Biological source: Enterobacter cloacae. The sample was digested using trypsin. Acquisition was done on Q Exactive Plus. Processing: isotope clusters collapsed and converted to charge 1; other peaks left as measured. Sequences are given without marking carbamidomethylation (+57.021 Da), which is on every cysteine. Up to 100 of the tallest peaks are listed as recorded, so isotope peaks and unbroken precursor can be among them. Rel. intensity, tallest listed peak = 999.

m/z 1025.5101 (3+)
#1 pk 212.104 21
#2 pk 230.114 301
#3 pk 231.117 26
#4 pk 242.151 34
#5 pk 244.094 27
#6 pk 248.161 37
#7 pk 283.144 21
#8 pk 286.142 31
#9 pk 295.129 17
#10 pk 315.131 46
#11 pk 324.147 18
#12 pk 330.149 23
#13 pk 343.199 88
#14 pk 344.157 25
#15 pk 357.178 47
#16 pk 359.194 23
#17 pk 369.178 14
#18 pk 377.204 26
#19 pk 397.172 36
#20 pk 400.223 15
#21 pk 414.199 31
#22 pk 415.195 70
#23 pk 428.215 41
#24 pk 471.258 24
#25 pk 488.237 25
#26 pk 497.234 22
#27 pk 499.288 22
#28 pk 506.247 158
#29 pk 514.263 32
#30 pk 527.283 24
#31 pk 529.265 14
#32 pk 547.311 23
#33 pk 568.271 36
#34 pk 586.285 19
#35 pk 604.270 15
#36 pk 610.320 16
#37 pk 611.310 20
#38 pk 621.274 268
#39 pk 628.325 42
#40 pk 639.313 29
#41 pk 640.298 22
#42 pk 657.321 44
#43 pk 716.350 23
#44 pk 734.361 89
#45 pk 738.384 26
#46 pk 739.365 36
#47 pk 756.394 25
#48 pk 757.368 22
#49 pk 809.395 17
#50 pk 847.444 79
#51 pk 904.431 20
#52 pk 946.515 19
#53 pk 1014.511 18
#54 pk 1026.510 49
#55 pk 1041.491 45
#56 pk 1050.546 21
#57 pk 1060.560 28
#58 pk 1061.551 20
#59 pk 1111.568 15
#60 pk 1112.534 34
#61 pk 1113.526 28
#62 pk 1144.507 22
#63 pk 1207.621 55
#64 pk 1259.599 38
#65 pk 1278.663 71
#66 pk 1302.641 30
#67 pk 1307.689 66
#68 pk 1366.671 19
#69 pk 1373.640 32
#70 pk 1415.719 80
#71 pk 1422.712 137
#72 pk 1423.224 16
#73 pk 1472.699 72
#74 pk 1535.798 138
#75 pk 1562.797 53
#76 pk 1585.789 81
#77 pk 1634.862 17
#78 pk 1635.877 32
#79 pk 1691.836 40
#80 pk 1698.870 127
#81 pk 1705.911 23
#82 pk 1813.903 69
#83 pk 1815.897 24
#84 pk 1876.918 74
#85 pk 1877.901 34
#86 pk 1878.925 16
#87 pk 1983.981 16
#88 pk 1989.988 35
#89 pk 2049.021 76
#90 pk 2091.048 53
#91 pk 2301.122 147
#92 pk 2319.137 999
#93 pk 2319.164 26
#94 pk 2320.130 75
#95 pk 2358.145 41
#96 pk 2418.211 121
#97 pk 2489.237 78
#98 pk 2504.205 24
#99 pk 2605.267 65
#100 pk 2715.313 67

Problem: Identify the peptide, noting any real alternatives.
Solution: TQLQDAVPMTLGQEFHAFNVLLN[+0.9840]EETK
Assignment confidence: very high
Other contenders: n/a

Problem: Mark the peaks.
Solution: 212.104 b(2)-H2O, 230.114 b(2), 231.117 b(2) M+1, 242.151 internal QL, 244.094 internal QD, 248.161 y(2), 286.142 internal DAV, 315.131 internal QDA, 330.149 internal PMT, 343.199 b(3), 357.178 internal LQD, 359.194 y(3)-H2O, 377.204 y(3), 400.223 internal TLGQ, 414.199 internal QDAV, 428.215 internal LQDA, 471.258 b(4), 488.237 y(4)-H2O, 506.247 y(4), 568.271 b(5)-H2O, 586.285 b(5), 621.274 y(5), 639.313 b(6)-H2O, 640.298 b(6)-NH3, 657.321 b(6), 716.350 y(6)-H2O, 734.361 y(6), 738.384 b(7)-H2O, 739.365 b(7)-NH3, 756.394 b(7), 847.444 y(7), 946.515 y(8), 1060.560 y(9), 1207.621 y(10), 1278.663 y(11), 1302.641 y(23)(2+), 1366.671 y(24)(2+), 1415.719 y(12), 1562.797 y(13), 1691.836 y(14), 1876.918 y(16), 1989.988 y(17), 2091.048 y(18), 2301.122 y(20)-H2O, 2319.137 y(20), 2320.130 y(20) M+1, 2418.211 y(21), 2489.237 y(22), 2715.313 y(24)-NH3

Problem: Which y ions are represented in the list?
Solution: y2, y3, y4, y5, y6, y7, y8, y9, y10, y11, y12, y13, y14, y16, y17, y18, y20, y21, y22, y23 and y24.

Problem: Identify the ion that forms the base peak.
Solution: For m/z 2319.137, the assignment is y(20): the last 20 residues (PMTLGQEFHAFNVLLNEETK), charge 1+.

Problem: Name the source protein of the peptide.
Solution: Aspartate ammonia-lyase (TUM16652_04680, A0ABD0BP20), residues 190 to 216 (not unique: other genes encoding it, 2).